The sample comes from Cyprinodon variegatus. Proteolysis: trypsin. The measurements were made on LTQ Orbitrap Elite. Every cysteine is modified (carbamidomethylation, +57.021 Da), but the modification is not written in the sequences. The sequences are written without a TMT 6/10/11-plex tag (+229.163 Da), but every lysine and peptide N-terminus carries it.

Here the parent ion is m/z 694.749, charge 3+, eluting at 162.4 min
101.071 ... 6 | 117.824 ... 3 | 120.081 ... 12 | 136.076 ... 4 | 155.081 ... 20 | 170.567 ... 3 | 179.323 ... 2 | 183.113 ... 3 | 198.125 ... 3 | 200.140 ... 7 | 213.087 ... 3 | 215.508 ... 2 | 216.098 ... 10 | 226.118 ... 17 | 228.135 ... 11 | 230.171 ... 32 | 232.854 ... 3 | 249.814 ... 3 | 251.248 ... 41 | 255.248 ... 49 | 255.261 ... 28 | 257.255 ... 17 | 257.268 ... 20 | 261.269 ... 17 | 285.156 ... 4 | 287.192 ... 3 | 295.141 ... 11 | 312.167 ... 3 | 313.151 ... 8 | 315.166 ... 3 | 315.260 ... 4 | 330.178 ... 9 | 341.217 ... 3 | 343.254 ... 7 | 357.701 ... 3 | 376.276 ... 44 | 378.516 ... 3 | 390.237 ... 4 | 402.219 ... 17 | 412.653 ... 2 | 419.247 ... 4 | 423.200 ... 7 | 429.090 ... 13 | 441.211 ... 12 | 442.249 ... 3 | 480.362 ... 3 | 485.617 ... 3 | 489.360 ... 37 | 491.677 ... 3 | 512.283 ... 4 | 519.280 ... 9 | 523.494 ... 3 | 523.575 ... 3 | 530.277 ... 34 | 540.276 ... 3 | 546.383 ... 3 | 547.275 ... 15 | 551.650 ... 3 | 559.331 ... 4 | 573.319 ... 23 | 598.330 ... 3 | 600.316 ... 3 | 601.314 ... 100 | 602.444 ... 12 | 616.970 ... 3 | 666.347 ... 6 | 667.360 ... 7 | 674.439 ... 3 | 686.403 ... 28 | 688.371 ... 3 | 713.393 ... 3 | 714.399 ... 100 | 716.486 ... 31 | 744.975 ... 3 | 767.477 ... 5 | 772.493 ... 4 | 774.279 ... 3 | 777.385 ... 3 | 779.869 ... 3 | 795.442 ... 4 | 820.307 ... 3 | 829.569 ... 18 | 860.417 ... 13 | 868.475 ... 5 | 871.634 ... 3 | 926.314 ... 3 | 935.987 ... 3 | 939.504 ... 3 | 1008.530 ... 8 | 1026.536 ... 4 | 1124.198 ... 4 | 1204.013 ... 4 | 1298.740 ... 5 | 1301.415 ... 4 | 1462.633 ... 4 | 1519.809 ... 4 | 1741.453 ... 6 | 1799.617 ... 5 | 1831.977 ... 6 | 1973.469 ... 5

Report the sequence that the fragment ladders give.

From precursor m/z 694.749 and charge 3+, the neutral mass comes to 2081.225 Da.

y ladder, starting at 19.018 for water plus a proton, read from the C-terminus:
y1 376.276: +357.258 = K(+229.16)
y2 489.360: +113.084 = L/I
y3 602.444: +113.084 = L/I
y4 716.486: +114.042 = N
y5 829.569: +113.083 = L/I
Remaining mass between the last y ion and MH+: 1252.66 = an unread stretch

For the b series, read from the N-terminus and start from a proton (1.007):
b1 287.192: +286.185 = G with the terminal +229.16
b2 402.219: +115.027 = D
b3 530.277: +128.058 = Q
b4 601.314: +71.037 = A
b5 714.399: +113.085 = L/I
b7 868.475: +154.076 = a gap consistent with G + P
b8 939.504: +71.029 = A
b9 1026.536: +87.032 = S

From b 1026.536, y 829.569 and the neutral mass: 227.13 = a gap consistent with A + R, or L/I + N, or Q + V

From these steps alone: GDQAL{154.076}AS{227.13}LNLLK. Read L as L or I.

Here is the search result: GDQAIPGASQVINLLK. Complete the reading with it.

154.076 Da is PG, whose residues add up to 154.074.
227.13 Da is QV, whose residues add up to 227.127.
Its calculated mass is 2081.225 Da, and the precursor gives 2081.225.

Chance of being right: 99%
Peak identities:
| m/z | ion |
|---|---|
| 376.276 | y1 |
| 489.360 | y2 |
| 602.444 | y3 |
| 716.486 | y4 |
| 829.569 | y5 |
| 287.192 | b1 |
| 402.219 | b2 |
| 530.277 | b3 |
| 601.314 | b4 |
| 714.399 | b5 |
| 868.475 | b7 |
| 939.504 | b8 |
| 1026.536 | b9 |
| 1008.530 | b9-H2O |
| 573.319 | a4 |
| 686.403 | a5 |
| 216.098 | internal-GAS |
| 226.118 | internal-PGA |
| 313.151 | internal-PGAS |
| 315.166 | internal-SQV |
| 341.217 | internal-QVI |
| 441.211 | internal-PGASQ |
| 540.276 | internal-PGASQV |
| 101.071 | Imm-Q |
| 230.171 | cleaved tag |